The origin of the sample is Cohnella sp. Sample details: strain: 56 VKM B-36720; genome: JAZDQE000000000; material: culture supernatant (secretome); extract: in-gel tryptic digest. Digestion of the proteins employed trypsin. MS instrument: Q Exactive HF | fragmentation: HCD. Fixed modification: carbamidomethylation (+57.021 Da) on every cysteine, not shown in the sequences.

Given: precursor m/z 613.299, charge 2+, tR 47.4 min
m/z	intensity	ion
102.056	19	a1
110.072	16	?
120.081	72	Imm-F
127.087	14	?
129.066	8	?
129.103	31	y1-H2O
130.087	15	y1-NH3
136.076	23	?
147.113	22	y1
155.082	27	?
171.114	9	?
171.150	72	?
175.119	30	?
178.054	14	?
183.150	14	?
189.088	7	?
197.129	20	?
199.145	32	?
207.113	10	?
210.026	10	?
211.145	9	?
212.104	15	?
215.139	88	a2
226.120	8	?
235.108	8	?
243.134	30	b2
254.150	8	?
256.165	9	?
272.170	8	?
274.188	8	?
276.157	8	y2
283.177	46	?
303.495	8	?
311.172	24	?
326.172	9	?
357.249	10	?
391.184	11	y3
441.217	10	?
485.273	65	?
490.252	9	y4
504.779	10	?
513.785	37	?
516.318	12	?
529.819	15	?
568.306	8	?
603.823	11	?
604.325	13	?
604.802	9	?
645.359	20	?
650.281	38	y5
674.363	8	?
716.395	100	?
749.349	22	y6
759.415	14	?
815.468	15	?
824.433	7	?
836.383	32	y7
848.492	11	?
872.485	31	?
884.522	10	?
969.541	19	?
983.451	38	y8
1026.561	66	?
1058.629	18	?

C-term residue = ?
Residue: lysine (K).

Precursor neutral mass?
1224.583 Da, from (m/z − 1.00728) × 2.

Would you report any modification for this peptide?
Reportable modification: yes; deamidation on Q9.

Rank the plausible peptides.
EIFSVCVDQ(+0.98)K (prob. 0.99)

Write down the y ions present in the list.
y1, y2, y3, y4, y5, y6, y7 and y8.

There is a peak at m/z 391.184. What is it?
For m/z 391.184, the assignment is y3: the last 3 residues (DQK), charge 1+.